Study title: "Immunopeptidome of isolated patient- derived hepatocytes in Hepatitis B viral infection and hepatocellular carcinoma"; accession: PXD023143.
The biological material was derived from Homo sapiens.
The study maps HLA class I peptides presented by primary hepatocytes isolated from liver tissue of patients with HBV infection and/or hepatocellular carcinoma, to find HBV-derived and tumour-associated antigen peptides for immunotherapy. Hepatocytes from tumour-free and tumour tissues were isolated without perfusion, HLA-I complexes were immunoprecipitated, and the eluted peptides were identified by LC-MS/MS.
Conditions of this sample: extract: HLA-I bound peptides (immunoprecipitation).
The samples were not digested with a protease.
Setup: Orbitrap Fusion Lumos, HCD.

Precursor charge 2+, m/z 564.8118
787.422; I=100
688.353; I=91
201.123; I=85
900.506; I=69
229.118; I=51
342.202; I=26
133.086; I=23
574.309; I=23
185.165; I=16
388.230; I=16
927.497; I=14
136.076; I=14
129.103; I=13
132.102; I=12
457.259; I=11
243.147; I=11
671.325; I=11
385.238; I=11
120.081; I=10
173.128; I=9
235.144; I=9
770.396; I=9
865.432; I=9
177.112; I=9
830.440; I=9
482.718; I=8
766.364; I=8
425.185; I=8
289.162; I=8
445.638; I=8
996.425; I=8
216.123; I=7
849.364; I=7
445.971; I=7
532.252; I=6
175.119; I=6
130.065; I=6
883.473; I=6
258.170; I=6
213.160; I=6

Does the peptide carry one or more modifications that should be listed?
No, nothing to report.

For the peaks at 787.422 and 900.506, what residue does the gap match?
The separation is 113.084, consistent with leucine or isoleucine (L/I) at residue mass 113.084.

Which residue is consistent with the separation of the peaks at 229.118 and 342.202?
The spacing of 113.084 matches leucine or isoleucine (L/I), whose residue mass is 113.084.

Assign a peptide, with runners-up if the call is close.
DIIVNWVNR
Confidence in the match: 0.99
Close rivals: n/a

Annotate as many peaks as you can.
787.422 y6+
688.353 y5+
201.123 a2+
900.506 y7+
229.118 b2+
342.202 b3+
574.309 y4+
185.165 IV-CO internal
388.230 y3+
671.325 y5-NH3+
770.396 y6-NH3+
289.162 y2+
175.119 y1+
883.473 y7-NH3+
213.160 IV internal

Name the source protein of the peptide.
Plastin-3 (PLS3, P13797), residues 522 to 530.

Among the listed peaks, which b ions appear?
b2 and b3.

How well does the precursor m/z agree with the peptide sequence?
The calculated value is m/z 564.8116, and the resulting error is +0.3 ppm.

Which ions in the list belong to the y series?
y1, y2, y3, y4, y5, y6 and y7.